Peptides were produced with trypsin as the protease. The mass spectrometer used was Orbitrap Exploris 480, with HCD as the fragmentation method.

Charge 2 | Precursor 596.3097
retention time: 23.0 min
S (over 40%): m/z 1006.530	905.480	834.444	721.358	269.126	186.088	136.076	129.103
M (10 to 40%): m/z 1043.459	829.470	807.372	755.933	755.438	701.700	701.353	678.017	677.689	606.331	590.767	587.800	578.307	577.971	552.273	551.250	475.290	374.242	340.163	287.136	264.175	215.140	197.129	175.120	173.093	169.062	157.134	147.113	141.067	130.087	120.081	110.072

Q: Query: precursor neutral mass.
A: Using (m/z − 1.00728) × 2, the mass is 1190.605 Da.

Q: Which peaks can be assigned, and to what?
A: y1 +K at 147.113, y3 +NL at 374.242, y4 +T at 475.290, y5 +M at 606.331, y6 +D at 721.358, y7 +L at 834.444, y8 +A at 905.480, y9 +T at 1006.530, b2 +AN at 186.088, b3 +T at 287.136, y1-H2O at 129.103, y1-NH3 at 130.087, y10-NH3++ at 552.273, b2-NH3 at 169.062, b3-H2O at 269.126, b4-H2O at 340.163, precursor-NH3++ at 587.800, int. TA at 173.093

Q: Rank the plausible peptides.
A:
#1 ANTALDMTNLK (confidence 99%)

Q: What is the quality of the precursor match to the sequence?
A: Referenced to the computed m/z of 596.3055, the error is +7.0 ppm.

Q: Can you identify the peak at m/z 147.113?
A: The identity of the m/z 147.113 peak is y1: the last residue (K), charge 1+.

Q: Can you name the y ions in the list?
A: y1, y3, y4, y5, y6, y7, y8 and y9.